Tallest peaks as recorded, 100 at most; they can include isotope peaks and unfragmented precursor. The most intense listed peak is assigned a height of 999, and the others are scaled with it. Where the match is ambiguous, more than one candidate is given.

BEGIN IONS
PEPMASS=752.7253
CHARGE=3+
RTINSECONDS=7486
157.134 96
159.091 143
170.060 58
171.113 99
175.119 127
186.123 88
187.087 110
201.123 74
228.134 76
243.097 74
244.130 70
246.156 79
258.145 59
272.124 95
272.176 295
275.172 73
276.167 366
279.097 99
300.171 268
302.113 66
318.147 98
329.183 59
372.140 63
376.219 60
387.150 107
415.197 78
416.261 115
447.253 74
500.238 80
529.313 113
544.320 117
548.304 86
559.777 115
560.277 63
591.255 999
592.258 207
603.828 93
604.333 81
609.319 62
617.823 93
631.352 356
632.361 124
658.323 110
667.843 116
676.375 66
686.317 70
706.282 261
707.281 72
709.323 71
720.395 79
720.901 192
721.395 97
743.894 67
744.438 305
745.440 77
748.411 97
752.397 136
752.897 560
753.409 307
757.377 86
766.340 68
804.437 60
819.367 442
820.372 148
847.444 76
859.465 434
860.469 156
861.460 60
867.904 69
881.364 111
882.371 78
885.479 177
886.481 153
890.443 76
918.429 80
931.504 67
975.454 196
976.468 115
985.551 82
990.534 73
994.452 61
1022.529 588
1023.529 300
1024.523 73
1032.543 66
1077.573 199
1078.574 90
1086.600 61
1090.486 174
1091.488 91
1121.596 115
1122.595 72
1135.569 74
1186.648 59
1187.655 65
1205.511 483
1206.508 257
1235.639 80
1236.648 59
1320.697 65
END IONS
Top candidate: (ac)-AEEAHKVTLNVYDLSQGLAR, firm
Formula: C98H158N28O33 | Precursor error: -0.2 ppm | Explained intensity: 26% | Backbone bonds with an ion: 12 of 19 | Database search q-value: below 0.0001 | Neutral mass: 2255.154 Da | Order not shown by the fragments: A1-E2, A4-L9, G17-L18
Identified fragments:
175.119	y1
243.097	b2
246.156	y2
372.140	b3
416.261	y4
544.320	y5
559.777	b10-NH3++
560.277	b10-NH3++ isotope
609.319	b11-NH3++
617.823	b11++
631.352	y6
632.361	y6 isotope
744.438	y7
745.440	y7 isotope
859.465	y8
860.469	y8 isotope
890.443	b8-H2O
1022.529	y9
1023.529	y9 isotope
1121.596	y10
1122.595	y10 isotope
1135.569	b10
1235.639	y11
1236.648	y11 isotope
Likely also present: ALSGVSSVQFPWVK [z=2] - b4 329.183, y4 529.313, y6 804.437, y9 1077.573, y12 1320.697

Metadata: Organism(s): Arabidopsis thaliana. Recorded for this sample: material: seedlings; time: 8 days growth, 6 h biotin labelling; medium: liquid medium; extract: streptavidin-purified biotinylated proteins, on-bead trypsin digest. Enzymatic digestion was performed using trypsin. These spectra were measured on Q Exactive Plus.